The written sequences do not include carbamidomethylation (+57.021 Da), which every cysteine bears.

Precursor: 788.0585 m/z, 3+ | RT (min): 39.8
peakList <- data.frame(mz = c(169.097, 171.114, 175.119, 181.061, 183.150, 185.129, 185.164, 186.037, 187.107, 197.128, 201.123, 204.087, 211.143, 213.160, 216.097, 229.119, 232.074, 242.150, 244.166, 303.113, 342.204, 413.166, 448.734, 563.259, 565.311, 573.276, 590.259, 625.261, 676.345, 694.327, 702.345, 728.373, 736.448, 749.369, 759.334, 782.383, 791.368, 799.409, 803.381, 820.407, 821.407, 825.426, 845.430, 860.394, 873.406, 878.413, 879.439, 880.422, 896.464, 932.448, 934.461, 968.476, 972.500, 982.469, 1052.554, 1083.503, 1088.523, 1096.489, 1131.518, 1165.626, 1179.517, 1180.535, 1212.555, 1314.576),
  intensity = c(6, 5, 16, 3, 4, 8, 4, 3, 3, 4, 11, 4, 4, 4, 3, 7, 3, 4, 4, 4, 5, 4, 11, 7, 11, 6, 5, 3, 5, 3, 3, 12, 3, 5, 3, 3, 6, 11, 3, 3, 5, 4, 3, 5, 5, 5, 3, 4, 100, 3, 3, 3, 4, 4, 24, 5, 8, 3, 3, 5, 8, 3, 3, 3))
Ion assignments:
m/z 175.119: y1 +R
m/z 565.311: y5
m/z 728.373: y6 +Y
m/z 799.409: y7 +A
m/z 896.464: y8 +P
m/z 448.734: y8++
m/z 1052.554: y10 +GV
m/z 1165.626: y11 +L
m/z 185.129: b2 +LA
m/z 563.259: b5 +ACF
m/z 676.345: b6 +L
m/z 791.368: b7 +D
m/z 878.413: b8 +S
m/z 1096.489: b10 +M[+15.9949]A
m/z 879.439: y8-NH3
m/z 860.394: b8-H2O
m/z 1179.517: b11-H2O
m/z 782.383: precursor-NH3+++
m/z 169.097: int(PA)
m/z 171.114: int(LG)
m/z 197.128: int(VP)
m/z 201.123: int(LD-CO)
m/z 229.119: int(LD)
m/z 232.074: int(AC)
m/z 303.113: int(AAC)
Suggested sequence: LAACFLDSM[+15.9949]ATLGVPAYGYGLR, almost certain, 99%
Calculated monoisotopic mass: 2361.1497 Da
Explained intensity: 65%
Backbone bonds with an ion: 13 of 21
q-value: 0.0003
Stretches of unproven order: L1-A2, A3-F5, M9-A10, G13-V14, G18-L21

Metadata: The sample was sourced from Trichuris suis. Peptides were generated by digestion with trypsin. Note that the instrument was Q Exactive.